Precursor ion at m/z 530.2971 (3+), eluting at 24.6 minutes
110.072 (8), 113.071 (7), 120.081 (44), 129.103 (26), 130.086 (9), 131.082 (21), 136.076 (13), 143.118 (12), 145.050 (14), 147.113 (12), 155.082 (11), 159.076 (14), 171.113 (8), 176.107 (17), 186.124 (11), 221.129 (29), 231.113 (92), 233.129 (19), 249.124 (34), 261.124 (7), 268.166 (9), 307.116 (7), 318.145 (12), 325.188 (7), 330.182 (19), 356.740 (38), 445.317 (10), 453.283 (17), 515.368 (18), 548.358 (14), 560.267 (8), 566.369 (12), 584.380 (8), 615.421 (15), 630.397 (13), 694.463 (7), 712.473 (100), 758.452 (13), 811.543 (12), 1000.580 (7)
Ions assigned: y1 +K (147.113) | y4 +VRI (515.368) | y5 +D (630.397) | y6 +Q (758.452) | y8 +EI (1000.580) | b2 +AS (159.076) | y1-H2O (129.103) | y1-NH3 (130.086) | a2 (131.082) | imm(Y) (136.076)
Best hit: ASPYGIEIQDVRIK (0.90)
Modifications: none
Error: +4.7 ppm
Matched intensity: 20%
Backbone bonds with an ion: 6 of 13
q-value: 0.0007
From protein: Protein HflC (hflC, A0A0K2GHW4)
Taxon: Nitrospira moscoviensis
Neutral mass: 1587.869 Da

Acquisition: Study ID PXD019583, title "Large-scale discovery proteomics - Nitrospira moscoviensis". Derived from Nitrospira moscoviensis. The proteins were cleaved with trypsin. Source instrument: Q Exactive.